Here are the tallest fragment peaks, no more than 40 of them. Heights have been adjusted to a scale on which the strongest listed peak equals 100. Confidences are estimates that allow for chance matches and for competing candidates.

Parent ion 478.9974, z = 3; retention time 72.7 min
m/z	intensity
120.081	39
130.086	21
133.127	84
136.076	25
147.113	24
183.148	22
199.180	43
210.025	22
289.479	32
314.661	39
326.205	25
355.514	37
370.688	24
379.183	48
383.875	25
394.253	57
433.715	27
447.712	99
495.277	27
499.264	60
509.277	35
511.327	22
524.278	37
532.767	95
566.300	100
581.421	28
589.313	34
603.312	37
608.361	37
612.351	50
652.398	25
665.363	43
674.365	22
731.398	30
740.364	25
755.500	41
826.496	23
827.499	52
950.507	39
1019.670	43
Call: LGLK(+4)PLEVNAIK(+4)K(+4), 0.45
Observed mass: 1433.970 Da
Annotated peaks:
581.421	y5
1019.670	y9
755.500	b7
133.127	y1-H2O
511.327	b10-H2O++

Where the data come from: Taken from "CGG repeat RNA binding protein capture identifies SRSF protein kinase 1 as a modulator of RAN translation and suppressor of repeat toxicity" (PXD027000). The sample was prepared from Homo sapiens. The study captures proteins bound to CGG repeat RNA inside cells to find regulators of repeat-associated non-AUG (RAN) translation in FXTAS. HEK293T cells were SILAC-labelled, with light cells expressing a PP7-tagged AUG-nLuc control RNA, medium cells a CGG100 repeat RNA and heavy cells a GGGGCC70 repeat RNA. Tagged RNAs were pulled down via FLAG-tagged PP7 coat protein under basal conditions or after thapsigargin-induced stress, in two independent experiments. The sample: strain: HEK293T; material: cells; extract: FLAG pull-down of PP7-tagged RNA. Digestion of the proteins employed trypsin. Instrument = Orbitrap Fusion; fragmentation = HCD.